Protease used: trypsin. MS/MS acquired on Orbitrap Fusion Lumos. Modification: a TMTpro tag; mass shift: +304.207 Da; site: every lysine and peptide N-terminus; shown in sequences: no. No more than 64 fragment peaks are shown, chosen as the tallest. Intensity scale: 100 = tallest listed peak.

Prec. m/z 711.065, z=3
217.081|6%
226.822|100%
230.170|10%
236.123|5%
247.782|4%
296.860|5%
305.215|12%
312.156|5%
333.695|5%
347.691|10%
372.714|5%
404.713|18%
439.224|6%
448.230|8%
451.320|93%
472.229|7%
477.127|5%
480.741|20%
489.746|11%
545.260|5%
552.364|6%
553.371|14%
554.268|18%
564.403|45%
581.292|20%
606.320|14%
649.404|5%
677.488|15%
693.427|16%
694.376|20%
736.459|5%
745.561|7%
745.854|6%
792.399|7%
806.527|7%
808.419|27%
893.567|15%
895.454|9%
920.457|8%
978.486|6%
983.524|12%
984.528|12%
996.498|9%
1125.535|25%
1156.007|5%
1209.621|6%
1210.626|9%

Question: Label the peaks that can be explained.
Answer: 217.08 is internal-SE, 305.22 is cleaved tag, 451.32 is y(1), 564.40 is y(2), 581.29 is b(2), 677.49 is y(3), 694.38 is b(3), 806.53 is y(4), 808.42 is b(4), 893.57 is y(5), 895.45 is b(5), 978.49 is b(6)-H2O, 996.50 is b(6), 1125.54 is b(7)

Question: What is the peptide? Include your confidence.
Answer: M[Oxidation]Q[Deamidated]LNSTEISELIK
P(correct): 99%